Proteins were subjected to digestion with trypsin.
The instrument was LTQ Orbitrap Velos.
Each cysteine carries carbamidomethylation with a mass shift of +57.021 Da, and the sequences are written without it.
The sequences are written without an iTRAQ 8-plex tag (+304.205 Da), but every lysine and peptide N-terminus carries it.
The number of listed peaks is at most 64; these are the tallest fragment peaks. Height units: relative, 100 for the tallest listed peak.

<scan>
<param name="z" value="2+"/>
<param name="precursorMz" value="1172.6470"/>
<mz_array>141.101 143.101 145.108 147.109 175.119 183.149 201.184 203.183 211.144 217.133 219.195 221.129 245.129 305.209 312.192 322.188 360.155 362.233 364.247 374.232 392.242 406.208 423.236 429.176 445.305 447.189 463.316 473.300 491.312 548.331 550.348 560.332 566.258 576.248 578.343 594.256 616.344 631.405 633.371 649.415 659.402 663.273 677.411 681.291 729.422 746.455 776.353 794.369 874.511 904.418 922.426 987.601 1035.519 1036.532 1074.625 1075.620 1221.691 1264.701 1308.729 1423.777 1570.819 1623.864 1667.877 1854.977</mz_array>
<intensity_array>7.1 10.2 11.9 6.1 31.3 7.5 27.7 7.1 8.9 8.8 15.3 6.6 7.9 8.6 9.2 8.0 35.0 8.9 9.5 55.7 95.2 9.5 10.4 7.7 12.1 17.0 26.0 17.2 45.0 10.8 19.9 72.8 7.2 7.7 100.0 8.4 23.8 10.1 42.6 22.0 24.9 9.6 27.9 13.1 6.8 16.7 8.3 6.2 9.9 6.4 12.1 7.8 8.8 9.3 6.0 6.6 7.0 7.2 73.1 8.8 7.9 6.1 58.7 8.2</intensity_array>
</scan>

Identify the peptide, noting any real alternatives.
SVSVPFDSFSLQLPLTFR 99%

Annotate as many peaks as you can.
175.119	y1
322.188	y2
423.236	y3
633.371	y5
746.455	y6
874.511	y7
987.601	y8
1074.625	y9
1221.691	y10
1308.729	y11
1423.777	y12
1570.819	y13
1667.877	y14
392.242	b1
491.312	b2
578.343	b3
677.411	b4
406.208	y3-17
616.344	y5-17
729.422	y6-17
473.300	b2-18
560.332	b3-18
659.402	b4-18
364.247	a1
463.316	a2
550.348	a3
649.415	a4
183.149	int LP-28
211.144	int LP
217.133	int PF-28
245.129	int PF
312.192	int PLT
360.155	int PFD
447.189	int PFDS
594.256	int PFDSF
681.291	int PFDSFS
1075.620	y9 M+1

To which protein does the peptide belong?
Uncharacterized protein (PTTT1_LOCUS11819, A0A8J9S1M2), residues 42 to 59.

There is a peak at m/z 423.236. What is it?
The ion y3 accounts for m/z 423.236: the last 3 residues (TFR), charge 1+.

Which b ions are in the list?
b1, b2, b3 and b4.